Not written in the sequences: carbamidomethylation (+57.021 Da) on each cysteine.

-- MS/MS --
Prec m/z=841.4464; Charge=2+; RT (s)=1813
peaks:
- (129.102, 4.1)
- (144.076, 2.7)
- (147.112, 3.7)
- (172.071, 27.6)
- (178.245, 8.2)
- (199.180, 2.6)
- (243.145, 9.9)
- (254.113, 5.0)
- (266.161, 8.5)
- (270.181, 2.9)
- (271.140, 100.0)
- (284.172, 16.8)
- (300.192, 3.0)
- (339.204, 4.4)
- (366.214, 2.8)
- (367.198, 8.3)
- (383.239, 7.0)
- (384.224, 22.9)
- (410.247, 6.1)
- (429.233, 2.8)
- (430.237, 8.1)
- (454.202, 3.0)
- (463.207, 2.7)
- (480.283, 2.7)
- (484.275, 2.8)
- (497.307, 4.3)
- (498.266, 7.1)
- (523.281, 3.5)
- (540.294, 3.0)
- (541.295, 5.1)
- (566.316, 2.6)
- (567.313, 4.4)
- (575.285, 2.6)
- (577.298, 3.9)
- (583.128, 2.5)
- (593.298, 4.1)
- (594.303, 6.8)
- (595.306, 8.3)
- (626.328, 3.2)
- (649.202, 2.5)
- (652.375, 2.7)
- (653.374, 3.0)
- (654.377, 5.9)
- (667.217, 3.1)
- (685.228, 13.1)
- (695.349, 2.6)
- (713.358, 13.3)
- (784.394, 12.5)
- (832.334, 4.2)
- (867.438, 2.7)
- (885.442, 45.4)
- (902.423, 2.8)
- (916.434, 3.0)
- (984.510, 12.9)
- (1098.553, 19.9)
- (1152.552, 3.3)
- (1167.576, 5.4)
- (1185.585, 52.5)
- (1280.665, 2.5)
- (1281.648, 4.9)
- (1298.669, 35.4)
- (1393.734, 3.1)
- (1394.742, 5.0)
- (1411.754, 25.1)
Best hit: NGVILSNVTASQDVHK
Assignment confidence: very strong, 99%
Other candidates: nothing close
Mods: none | Elemental formula: C71H120N22O25 | Calculated mass: 1680.8795 Da | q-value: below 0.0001
Annotated peaks:
ion	m/z
y1	147.112
y2	284.172
y3	383.239
y4	498.266
y5	626.328
y6	713.358
y7	784.394
y8	885.442
y9	984.510
y10	1098.553
y11	1185.585
y11 2+	593.298
y12	1298.669
y13	1411.754
b2	172.071
b3	271.140
b4	384.224
b5	497.307
y1-H2O	129.102
y2-H2O	266.161
y6-H2O	695.349
y8-H2O	867.438
y11-H2O	1167.576
y12-H2O	1280.665
y13-H2O	1393.734
b3-NH3	254.113
b4-H2O	366.214
b4-NH3	367.198
b5-NH3	480.283
b6-NH3	567.313
b13-H2O	1281.648
a2	144.076
a3	243.145
internal-GVI	270.181
y13-H2O isotope	1394.742

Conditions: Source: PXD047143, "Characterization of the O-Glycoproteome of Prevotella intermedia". Organism: Prevotella intermedia ATCC 25611 = DSM 20706. Experimental condition: strain: ATCC 25611. Proteins were subjected to digestion with trypsin. Acquired on Orbitrap Fusion Lumos.